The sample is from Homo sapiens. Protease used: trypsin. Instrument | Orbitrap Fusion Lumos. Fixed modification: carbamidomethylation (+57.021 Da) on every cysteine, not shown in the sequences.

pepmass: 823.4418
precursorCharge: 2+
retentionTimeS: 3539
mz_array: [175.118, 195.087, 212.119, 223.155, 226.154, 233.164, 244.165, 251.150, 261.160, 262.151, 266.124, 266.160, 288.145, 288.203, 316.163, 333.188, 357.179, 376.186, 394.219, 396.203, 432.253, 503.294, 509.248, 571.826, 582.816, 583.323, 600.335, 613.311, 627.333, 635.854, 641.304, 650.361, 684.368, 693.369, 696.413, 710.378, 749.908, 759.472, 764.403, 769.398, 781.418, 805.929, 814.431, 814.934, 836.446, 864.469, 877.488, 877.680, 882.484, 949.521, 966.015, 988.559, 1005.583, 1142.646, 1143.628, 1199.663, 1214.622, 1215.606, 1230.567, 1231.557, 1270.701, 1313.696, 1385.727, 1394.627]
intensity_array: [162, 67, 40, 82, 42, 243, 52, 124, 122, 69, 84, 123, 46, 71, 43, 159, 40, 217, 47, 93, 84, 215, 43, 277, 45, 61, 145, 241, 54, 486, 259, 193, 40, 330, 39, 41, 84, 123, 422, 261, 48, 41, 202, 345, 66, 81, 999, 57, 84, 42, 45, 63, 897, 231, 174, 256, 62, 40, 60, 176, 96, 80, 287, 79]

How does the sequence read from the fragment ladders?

The 2+ precursor at m/z 823.4418 corresponds to a neutral mass of 1644.869 Da.

Reading the y ions from the C-terminus, with water plus a proton (19.018) as the start:
y1 175.118: +156.100 = R
y2 262.151: +87.033 = S
y3 333.188: +71.037 = A
y4 432.253: +99.065 = V
y5 503.294: +71.041 = A
y6 650.361: +147.067 = F
y7 764.403: +114.042 = N
y8 877.488: +113.085 = L/I
y9 1005.583: +128.095 = K
y10 1142.646: +137.063 = H
y11 1199.663: +57.017 = G
y12 1270.701: +71.038 = A
y13 1385.727: +115.026 = D
Remaining mass between the last y ion and MH+: 260.15 = a gap that fits F + L/I (order open)

The b series is read from the N-terminus and starts from a proton (1.007):
b2 261.160: +260.153 = a gap that fits F + L/I (order open)
b3 376.186: +115.026 = D
b 641.304: +265.118 = a gap that fits H + Q (order open)
b 769.398: +128.094 = K
b 882.484: +113.086 = L/I
b 1214.622: +332.138 = residues left unassigned
b 1313.696: +99.074 = V
The whole peptide (MH+ - H2O) lies 314.17 above the last b ion, matching a gap that fits K + W (order open)

What the steps support is [260.153 Da]DAGHKLNFAVASR; they leave the rest open. Read L as L or I.

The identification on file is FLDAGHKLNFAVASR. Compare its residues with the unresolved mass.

260.153 Da is FL, whose residues add up to 260.152.
Total: 1644.874 Da calculated, 1644.869 Da from the precursor.

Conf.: secure
What each peak is: 175.118 (y1) | 195.087 (int GH) | 233.164 (a2) | 261.160 (b2) | 262.151 (y2) | 266.124 (int AGH) | 266.160 (int HK) | 316.163 (y3-NH3) | 333.188 (y3) | 357.179 (int LDAG) | 376.186 (b3) | 394.219 (int AGHK) | 432.253 (y4) | 503.294 (y5) | 571.826 (y10++) | 600.335 (y11++) | 613.311 (a6) | 635.854 (y12++) | 641.304 (b6) | 650.361 (y6) | 693.369 (y13++) | 749.908 (y14++) | 764.403 (y7) | 769.398 (b7) | 814.431 (prec-H2O++) | 814.934 (prec-NH3++) | 864.469 (b8-H2O) | 877.488 (y8) | 882.484 (b8) | 988.559 (y9-NH3) | 1005.583 (y9) | 1142.646 (y10) | 1199.663 (y11) | 1214.622 (b11) | 1270.701 (y12) | 1313.696 (b12) | 1385.727 (y13)